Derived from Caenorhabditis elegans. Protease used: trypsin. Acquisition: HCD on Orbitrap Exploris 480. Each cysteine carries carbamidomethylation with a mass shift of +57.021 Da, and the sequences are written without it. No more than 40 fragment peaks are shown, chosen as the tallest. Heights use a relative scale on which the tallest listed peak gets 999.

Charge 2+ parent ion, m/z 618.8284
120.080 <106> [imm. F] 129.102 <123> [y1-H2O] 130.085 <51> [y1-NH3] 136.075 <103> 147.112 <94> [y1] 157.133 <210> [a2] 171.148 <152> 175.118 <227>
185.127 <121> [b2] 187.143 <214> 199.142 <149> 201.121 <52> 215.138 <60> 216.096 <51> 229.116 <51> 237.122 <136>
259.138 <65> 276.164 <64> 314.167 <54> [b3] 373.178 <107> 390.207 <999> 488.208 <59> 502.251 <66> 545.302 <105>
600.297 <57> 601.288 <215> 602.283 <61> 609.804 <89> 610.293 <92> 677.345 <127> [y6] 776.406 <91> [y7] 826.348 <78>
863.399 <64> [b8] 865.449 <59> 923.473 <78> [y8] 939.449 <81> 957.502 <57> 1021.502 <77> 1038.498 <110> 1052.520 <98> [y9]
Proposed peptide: AIEFVTDSQVK (very high)
PTMs: none
Cleavages seen: 6 of 10
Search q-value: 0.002
Protein match: Uncharacterized protein C16C10.8 (C16C10.8, Q09464)
Protein positions: 83-93
Organism: Caenorhabditis elegans
Neutral mass: 1235.642 Da
Residues whose order the peaks leave open: A1-I2, T6-S8, Q9-V10